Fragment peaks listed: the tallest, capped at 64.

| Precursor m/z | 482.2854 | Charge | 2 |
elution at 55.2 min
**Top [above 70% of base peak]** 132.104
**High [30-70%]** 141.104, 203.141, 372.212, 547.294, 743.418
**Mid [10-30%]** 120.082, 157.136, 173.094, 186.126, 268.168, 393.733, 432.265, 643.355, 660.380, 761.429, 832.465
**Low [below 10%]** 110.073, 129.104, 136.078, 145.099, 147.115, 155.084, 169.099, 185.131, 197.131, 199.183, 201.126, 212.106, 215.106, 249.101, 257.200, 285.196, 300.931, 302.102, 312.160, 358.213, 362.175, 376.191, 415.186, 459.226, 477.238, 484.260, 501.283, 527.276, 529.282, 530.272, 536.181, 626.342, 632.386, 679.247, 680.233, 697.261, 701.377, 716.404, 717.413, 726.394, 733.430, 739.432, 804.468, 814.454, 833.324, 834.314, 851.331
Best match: [Carbamidomethyl]-KVFDLTAL
Confidence: 85%
Other candidates: K[Carbamidomethyl]VFDLTAL (5%)
Too few site-determining ions to place the modification firmly.
PTMs: carbamidomethylation on the N-terminus | Elemental formula: C45H74N10O13 | Monoisotopic mass: 962.5437 Da | Matched intensity: 70% | Bonds covered: 7 of 7 | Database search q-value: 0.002 | Measured neutral mass: 962.556 Da
Interpreted peaks (top candidate):
imm. F 120.082
y1 132.104
TA-CO internal 145.099
TA-H2O internal 155.084
TA internal 173.094
y2-H2O 185.131
b1 186.126
y2 203.141
a2 257.200
b2-NH3 268.168
b2 285.196
VFD internal 362.175
b6-H2O(2+) 372.212
FDL internal 376.191
b3 432.265
FDLT internal 477.238
b4-H2O 529.282
b4-NH3 530.272
b4 547.294
a5 632.386
b5-NH3 643.355
b5 660.380
a6 733.430
b6-H2O 743.418
b6 761.429
a7 804.468
b7-H2O 814.454
b7 832.465

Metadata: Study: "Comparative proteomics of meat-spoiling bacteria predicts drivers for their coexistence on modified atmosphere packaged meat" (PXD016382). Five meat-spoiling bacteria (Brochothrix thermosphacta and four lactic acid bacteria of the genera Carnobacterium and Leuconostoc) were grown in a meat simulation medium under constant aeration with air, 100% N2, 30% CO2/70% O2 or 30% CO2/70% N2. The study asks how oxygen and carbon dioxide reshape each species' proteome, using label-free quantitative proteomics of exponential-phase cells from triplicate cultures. The sample: material: bacterial cells; medium: meat simulation medium; time: exponential growth phase. The proteins were cleaved with trypsin. Which instrument and fragmentation? Q Exactive HF-X and HCD.